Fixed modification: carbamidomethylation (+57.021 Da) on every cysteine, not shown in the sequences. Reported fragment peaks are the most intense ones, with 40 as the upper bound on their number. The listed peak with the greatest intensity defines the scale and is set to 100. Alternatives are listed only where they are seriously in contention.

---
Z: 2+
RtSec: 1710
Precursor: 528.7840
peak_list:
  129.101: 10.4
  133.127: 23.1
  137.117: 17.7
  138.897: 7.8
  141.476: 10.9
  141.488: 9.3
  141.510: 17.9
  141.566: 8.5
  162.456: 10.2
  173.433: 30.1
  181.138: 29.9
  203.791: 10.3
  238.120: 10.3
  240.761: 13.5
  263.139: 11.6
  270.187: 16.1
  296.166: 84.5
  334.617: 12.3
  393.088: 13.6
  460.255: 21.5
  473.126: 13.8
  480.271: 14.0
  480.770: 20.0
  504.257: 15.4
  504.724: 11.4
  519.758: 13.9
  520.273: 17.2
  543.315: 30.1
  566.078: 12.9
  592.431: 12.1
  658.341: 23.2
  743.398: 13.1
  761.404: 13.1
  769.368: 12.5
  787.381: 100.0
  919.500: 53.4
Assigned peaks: y1 (181.138), b2 (270.187), y2 (296.166), y7²⁺ (460.255), precursor-NH3²⁺ (520.273), y4 (543.315), y5 (658.341), b6-H2O (743.398), b6 (761.404), y6-H2O (769.368), y6 (787.381), y7 (919.500)
Possible identities:
* HK[Label:2H(4)]EDK[Label:2H(4)]DDR[Label:13C(6)] (0.99)
Molecular formula: C35[13C]6H59[2H]8N15O17; Calculated mass: 1055.5543 Da; Precursor mass error: -0.8 ppm; Cleavages seen: 6 of 7; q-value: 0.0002; Protein's organism: Homo sapiens; Residues the ladder does not order: K5-D6

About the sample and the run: Sample origin: Homo sapiens. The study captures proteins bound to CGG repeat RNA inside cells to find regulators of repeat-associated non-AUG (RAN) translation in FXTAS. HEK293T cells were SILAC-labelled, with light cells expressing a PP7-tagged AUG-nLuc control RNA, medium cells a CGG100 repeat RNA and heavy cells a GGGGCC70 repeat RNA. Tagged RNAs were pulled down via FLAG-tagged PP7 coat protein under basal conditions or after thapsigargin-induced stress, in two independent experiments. Triplex SILAC HEK293T, PP7-tagged RNA baits captured with PCP-3xFLAG on M2 FLAG beads; on-bead DTT reduction and trypsin digestion; 50 cm PepMap C18 nano-LC, 180 min gradient; Orbitrap Fusion. The proteins had been digested by trypsin. Spectra were recorded on Orbitrap Fusion using HCD fragmentation.